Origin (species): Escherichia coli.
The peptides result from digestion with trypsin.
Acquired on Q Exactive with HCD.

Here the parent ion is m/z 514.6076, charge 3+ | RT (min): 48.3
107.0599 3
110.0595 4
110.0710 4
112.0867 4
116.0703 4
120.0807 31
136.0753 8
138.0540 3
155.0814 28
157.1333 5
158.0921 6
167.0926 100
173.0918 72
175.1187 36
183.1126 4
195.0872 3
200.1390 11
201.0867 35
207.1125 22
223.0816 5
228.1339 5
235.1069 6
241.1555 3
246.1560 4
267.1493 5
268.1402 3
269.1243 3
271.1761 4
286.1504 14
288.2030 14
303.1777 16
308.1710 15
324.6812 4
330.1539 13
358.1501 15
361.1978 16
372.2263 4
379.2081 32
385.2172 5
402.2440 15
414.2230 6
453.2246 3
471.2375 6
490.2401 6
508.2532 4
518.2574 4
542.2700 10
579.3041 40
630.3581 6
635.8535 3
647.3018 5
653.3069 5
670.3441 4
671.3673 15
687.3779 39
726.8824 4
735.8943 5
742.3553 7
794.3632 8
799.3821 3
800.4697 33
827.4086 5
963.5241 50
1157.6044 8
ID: AEAIH(cam)YIGDLVQR
Confidence: 0.90
Mods: carbamidomethylation on H5
Calculated mass: 1540.7998 Da
Precursor mass error: +0.8 ppm
Backbone bonds with an ion: 11 of 12
Source protein: DNA-directed RNA polymerase subunit alpha (rpoA, P0A7Z6)
Taxon: Escherichia coli
Observed mass: 1540.801 Da
Stretches of unproven order: D9-L10
Marked peaks:
110.0710,immonium H
112.0867,immonium R-NH3
136.0753,immonium Y
158.0921,y1-NH3
173.0918,a2
175.1187,y1
200.1390,VQ-CO internal
201.0867,b2
228.1339,VQ internal
286.1504,y2-NH3
303.1777,y2
308.1710,IH(cam) internal
330.1539,H(cam)Y-CO internal
358.1501,H(cam)Y internal
379.2081,AIH(cam) internal
385.2172,y3-NH3
402.2440,y3
471.2375,IH(cam)Y internal
508.2532,EAIH(cam) internal
542.2700,AIH(cam)Y internal
579.3041,y9²⁺
630.3581,y5
635.8535,y10²⁺
670.3441,y6-NH3
671.3673,y11²⁺
687.3779,y6
726.8824,y12-H2O²⁺
735.8943,y12²⁺
742.3553,b6
800.4697,y7
963.5241,y8
1157.6044,y9